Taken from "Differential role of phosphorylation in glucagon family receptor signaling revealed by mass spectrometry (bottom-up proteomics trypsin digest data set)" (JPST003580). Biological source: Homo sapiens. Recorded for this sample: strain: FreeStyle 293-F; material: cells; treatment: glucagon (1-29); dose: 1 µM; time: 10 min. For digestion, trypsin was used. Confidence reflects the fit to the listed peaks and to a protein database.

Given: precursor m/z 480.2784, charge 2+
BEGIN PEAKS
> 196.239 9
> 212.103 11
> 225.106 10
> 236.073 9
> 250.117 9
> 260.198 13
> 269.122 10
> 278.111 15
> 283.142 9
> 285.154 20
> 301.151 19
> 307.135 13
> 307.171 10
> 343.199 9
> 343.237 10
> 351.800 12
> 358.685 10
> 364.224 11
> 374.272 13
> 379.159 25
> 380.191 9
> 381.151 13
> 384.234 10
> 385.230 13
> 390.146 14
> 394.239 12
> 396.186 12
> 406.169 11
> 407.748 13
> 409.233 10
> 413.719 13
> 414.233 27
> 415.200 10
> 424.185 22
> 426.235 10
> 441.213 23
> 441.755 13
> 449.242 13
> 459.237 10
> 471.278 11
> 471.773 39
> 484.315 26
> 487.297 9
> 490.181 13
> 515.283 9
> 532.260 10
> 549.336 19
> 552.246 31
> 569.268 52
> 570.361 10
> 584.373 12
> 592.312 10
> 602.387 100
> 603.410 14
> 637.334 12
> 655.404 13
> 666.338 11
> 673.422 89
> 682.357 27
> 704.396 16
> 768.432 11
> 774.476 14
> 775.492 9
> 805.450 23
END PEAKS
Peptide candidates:
- (+57.02)-QTATQLLK | 90%
Modified residues: carbamidomethylation on the N-terminus; Molecular formula: C41H74N12O14; Monoisotopic mass: 958.5447 Da; Bonds covered: 4 of 7; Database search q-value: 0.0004; Protein's organism: Homo sapiens; Neutral mass: 958.542 Da; Order not fixed by the main ion series: T4-L6, L7-K8
Explained peaks: 260.20 y2 | 269.12 b2-H2O | 283.14 ATQ-H2O internal | 301.15 ATQ internal | 343.20 TQL internal | 414.23 ATQL internal | 441.21 b4-H2O | 471.28 precursor-H2O++ | 471.77 precursor-NH3++ | 484.32 y4-NH3 | 569.27 b5-H2O | 584.37 y5-H2O | 602.39 y5 | 655.40 y6-H2O | 673.42 y6 | 682.36 b6-H2O | 774.48 y7